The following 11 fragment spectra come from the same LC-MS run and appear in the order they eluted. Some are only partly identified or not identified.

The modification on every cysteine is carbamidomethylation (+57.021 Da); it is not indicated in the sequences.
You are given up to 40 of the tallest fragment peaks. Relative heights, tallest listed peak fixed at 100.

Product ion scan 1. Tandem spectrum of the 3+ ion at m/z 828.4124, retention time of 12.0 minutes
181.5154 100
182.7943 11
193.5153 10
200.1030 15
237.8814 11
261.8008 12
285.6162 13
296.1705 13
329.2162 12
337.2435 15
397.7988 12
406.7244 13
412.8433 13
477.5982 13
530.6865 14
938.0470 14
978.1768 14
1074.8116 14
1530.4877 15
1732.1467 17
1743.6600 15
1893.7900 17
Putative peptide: not identified

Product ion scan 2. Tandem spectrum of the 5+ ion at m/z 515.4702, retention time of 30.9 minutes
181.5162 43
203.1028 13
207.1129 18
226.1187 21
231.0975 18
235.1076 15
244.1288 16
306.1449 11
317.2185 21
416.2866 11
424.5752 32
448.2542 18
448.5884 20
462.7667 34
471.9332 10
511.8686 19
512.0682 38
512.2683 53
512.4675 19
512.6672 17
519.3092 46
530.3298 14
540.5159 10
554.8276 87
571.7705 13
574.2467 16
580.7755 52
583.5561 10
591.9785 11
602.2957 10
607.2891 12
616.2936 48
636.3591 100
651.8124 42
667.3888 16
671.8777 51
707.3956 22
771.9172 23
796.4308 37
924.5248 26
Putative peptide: none found

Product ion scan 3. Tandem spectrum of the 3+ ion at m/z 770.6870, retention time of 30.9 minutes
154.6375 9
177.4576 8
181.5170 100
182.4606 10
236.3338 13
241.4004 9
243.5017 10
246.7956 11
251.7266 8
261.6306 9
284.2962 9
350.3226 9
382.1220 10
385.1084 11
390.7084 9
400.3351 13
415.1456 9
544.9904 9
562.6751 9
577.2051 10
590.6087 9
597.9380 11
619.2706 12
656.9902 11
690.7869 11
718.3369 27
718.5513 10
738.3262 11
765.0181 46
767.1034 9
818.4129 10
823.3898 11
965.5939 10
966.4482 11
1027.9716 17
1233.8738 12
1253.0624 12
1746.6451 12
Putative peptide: QQGVVEHEDDEGGLVVEADER [weak, 60%]
Labelled peaks: 619.27 [y5], 718.34 [y6], 690.79 [b13^2], 738.33 [b14-H2O^2], 765.02 [precursor-NH3^3]

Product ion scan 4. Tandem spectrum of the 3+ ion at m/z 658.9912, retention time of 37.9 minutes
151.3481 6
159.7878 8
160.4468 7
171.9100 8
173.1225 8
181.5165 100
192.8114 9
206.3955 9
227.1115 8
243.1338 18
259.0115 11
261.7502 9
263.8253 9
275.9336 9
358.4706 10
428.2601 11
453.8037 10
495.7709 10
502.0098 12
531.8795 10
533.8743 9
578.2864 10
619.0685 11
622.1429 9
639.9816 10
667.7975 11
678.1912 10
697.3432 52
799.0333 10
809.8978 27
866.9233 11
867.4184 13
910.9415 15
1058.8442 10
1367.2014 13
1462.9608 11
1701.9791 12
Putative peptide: LENPQPPNM[+15.9949]TELEYKR [weak, 60%]
Labelled peaks: 697.34 [y11^2], 809.90 [y13^2], 866.92 [y14^2], 243.13 [b2], 578.29 [y4-NH3], 867.42 [y14^2 iso1]

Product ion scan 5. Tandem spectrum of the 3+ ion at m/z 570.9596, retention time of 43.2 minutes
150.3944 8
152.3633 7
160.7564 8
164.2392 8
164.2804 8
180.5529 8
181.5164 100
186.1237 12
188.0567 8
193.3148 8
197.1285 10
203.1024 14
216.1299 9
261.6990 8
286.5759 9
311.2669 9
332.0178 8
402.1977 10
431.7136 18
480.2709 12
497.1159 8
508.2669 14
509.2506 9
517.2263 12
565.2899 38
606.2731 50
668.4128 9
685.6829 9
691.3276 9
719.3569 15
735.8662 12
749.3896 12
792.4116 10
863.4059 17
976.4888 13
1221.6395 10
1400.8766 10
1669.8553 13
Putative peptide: no reliable match

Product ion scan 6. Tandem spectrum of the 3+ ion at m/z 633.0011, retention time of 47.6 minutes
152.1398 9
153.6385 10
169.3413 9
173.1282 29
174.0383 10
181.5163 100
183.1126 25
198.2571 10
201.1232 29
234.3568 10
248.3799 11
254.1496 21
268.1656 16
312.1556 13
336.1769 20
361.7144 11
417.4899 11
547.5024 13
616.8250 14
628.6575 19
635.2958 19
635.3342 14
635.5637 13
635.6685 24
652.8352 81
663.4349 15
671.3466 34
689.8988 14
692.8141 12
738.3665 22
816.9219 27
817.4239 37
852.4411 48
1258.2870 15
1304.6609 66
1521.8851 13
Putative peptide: unidentified

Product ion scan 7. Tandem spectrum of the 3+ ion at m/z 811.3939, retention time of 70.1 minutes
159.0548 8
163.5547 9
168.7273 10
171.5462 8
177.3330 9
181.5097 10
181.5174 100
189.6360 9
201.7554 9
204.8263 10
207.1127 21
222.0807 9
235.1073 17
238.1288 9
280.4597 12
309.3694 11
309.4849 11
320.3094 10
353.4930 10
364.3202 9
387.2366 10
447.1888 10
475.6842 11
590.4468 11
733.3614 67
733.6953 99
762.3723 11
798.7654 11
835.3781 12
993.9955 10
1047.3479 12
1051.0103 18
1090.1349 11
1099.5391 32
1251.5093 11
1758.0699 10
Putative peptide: FSPDGQCIASGSFDKTIFLWR [weak, 60%]
Labelled peaks: 1051.01 [y18^2], 1099.54 [y19^2], 733.36 [y19^3], 762.37 [y20^3], 235.11 [b2], 447.19 [b4], 207.11 [a2], 733.70 [y19^3 iso1]

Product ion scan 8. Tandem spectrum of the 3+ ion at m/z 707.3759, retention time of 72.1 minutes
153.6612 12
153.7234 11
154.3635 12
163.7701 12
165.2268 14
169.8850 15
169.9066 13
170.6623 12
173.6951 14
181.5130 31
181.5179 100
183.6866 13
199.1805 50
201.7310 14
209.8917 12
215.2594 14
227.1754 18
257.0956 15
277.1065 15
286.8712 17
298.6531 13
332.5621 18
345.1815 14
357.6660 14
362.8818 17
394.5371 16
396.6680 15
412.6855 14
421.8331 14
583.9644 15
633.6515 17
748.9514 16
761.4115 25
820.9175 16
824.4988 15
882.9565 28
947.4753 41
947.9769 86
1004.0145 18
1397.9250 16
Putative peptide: LLENEAEGFREQIVAVFR [weak, 60%]
Labelled peaks: 761.41 [y13^2], 882.96 [y15^2], 947.48 [y16^2], 1004.01 [y17^2], 227.18 [b2], 199.18 [a2], 947.98 [y16^2 iso1]

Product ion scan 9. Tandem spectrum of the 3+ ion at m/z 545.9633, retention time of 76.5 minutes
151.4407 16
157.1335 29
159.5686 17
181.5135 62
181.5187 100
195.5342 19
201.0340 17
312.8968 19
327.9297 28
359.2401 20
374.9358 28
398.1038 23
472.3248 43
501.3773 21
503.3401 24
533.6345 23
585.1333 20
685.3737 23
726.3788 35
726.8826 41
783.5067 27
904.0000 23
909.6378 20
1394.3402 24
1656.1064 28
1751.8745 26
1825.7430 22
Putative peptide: no reliable match

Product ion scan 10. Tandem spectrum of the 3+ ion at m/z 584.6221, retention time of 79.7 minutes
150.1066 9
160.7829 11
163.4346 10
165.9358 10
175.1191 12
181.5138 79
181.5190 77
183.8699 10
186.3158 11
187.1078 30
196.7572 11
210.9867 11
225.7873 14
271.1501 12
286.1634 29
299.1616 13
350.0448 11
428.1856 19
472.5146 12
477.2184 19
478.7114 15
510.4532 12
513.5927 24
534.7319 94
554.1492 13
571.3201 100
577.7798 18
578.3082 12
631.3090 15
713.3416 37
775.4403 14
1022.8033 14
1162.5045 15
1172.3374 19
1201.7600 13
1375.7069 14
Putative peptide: no reliable match

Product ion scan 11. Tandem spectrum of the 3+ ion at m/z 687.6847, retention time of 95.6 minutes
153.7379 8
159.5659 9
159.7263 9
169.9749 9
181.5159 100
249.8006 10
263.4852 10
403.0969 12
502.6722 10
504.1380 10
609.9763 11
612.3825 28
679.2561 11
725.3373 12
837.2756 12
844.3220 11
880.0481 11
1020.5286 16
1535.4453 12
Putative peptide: LSGLGALSQRLEEM[+15.9949]GEQAR [very weak, 35%]
Labelled peaks: 725.34 [y12^2], 612.38 [b7]

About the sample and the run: The sample analysed here came from Chlamydomonas reinhardtii. Conditions of this sample: strain: CC-4422 (dhc1b-3, mt+); genotype: dhc1b-3 temperature-sensitive dynein-2 heavy chain mutant; material: cilia; treatment: 34 °C for 10 hours, in situ DSSO cross-linking; medium: Tris-acetate-phosphate (TAP); extract: DSSO cross-linked peptides, size exclusion chromatography fraction; fraction: SEC C4. Digestion was done with trypsin. Spectra were acquired on Orbitrap Eclipse.